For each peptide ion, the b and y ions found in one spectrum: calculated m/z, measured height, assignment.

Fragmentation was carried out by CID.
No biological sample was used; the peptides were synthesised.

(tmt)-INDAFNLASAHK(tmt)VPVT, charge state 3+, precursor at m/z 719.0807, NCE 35
316.187  150 y3
343.254  50 b1
386.760  150 y5 2+
415.255  100 y4
455.290  250 y6 2+
457.297  150 b2
490.808  50 y7 2+
534.324  100 y8 2+
569.843  100 y9 2+
572.324  500 b3
626.385  100 y10 2+
643.361  700 b4
683.406  150 y11 2+
692.365  500 b11 2+
756.940  500 y12 2+
772.513  450 y5
790.430  350 b5
792.459  999 y13 2+
849.972  100 y14 2+
870.994  450 b12 2+
904.473  800 b6
906.994  150 y15 2+
909.572  450 y6
920.528  650 b13 2+
980.609  150 y7
1017.557  200 b7
1018.588  100 b15 2+
1067.641  200 y8
1088.594  200 b8
1138.678  50 y9
1175.626  100 b9
1246.663  200 b10
1583.911  100 y13

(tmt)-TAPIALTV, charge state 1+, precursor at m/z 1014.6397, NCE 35
331.218  60 b1
402.255  260 b2
403.255  10 y4
499.308  30 b3
612.392  340 b4
613.392  120 y6
683.429  669 b5
684.429  90 y7
796.513  999 b6
897.561  649 b7

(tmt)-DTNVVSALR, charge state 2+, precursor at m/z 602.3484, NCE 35
175.119  140 y1
273.174  120 y5 2+
288.203  60 y2
345.197  519 b1
359.240  70 y3
430.253  50 y8 2+
446.245  270 b2
545.341  270 y5
560.288  500 b3
644.409  140 y6
659.356  979 b4
758.425  999 b5
845.457  400 b6
859.500  789 y8
916.494  709 b7
1029.578  529 b8

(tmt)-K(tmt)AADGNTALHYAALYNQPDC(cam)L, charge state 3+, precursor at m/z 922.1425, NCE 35
292.133  20 y2
422.768  50 b4 2+
504.212  190 y4
558.824  10 b7 2+
594.343  40 b8 2+
632.271  20 y5
650.885  40 b9 2+
719.414  110 b10 2+
729.502  10 b3
746.314  30 y6
800.946  120 b11 2+
824.893  110 y14 2+
836.465  210 b12 2+
844.529  60 b4
871.983  220 b13 2+
909.377  30 y7
928.525  140 b14 2+
1010.057  210 b15 2+
1018.463  10 y18 2+
1022.461  30 y8
1067.078  210 b16 2+
1093.498  10 y9
1116.641  30 b7
1131.108  999 b17 2+
1237.147  60 b19 2+
1300.763  30 b9

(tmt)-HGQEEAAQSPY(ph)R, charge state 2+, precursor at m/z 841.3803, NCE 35
367.229  70 b1
418.149  10 y2
424.251  20 b2
476.738  10 b7 2+
515.201  110 y3
552.309  70 b3
584.283  30 b9 2+
602.233  150 y4
632.810  20 b10 2+
681.352  120 b4
730.292  10 y5
754.324  30 b11 2+
801.329  999 y6
810.394  330 b5
872.366  140 y7
881.431  90 b6
952.469  100 b7
1001.409  20 y8
1080.527  170 b8
1130.451  10 y9
1167.559  60 b9
1315.531  120 y11
1507.642  30 b11